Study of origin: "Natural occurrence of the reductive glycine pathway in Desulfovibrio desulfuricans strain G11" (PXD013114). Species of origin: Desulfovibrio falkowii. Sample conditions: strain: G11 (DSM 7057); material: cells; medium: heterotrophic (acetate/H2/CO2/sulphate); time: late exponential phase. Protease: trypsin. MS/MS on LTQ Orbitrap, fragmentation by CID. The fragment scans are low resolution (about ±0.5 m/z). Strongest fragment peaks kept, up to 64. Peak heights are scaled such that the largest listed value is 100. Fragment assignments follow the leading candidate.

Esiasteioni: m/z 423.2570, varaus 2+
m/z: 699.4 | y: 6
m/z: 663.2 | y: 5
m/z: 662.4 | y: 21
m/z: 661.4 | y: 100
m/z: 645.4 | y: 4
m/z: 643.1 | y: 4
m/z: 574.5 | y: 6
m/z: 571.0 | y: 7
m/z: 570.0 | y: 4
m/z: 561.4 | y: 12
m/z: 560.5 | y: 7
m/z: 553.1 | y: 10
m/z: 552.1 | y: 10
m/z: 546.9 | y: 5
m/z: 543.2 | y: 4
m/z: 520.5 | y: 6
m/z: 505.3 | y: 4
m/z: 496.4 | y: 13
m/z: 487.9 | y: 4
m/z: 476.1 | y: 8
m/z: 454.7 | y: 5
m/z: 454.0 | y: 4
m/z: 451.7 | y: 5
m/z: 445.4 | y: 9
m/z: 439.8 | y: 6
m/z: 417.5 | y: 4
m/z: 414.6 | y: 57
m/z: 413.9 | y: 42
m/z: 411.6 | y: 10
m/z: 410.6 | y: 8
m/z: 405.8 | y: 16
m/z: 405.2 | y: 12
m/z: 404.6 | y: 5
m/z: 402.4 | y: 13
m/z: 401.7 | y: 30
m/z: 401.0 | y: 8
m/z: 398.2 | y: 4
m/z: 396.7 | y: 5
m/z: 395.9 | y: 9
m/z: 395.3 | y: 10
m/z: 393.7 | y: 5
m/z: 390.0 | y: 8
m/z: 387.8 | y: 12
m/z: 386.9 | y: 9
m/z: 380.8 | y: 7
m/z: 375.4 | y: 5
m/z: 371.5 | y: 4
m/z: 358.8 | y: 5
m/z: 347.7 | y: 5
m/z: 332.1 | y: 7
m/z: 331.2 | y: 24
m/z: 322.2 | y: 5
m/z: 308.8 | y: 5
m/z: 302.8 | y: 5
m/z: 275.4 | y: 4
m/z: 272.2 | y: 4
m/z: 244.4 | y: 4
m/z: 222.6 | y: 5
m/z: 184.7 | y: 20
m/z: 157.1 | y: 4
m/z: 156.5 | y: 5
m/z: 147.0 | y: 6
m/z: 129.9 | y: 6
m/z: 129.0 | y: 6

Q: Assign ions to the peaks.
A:
y1 +K 147.0
y4 +AVK 445.4
y6 +SE 661.4
y6^2 331.2
y7^2 +L 387.8
b3 +ALS 272.2
b7 699.4
a2 157.1
precursor-H2O^2 414.6
y6+i 662.4

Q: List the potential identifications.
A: ALSEAVKK (almost certain)

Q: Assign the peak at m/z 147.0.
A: You are looking at y1 at m/z 147.0, which corresponds to the last residue (K), charge 1+.

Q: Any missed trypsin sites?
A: Missed cleavages: 1; C-terminal to K7.

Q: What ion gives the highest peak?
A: Peak m/z 661.4 -> y6: the last 6 residues (SEAVKK), charge 1+.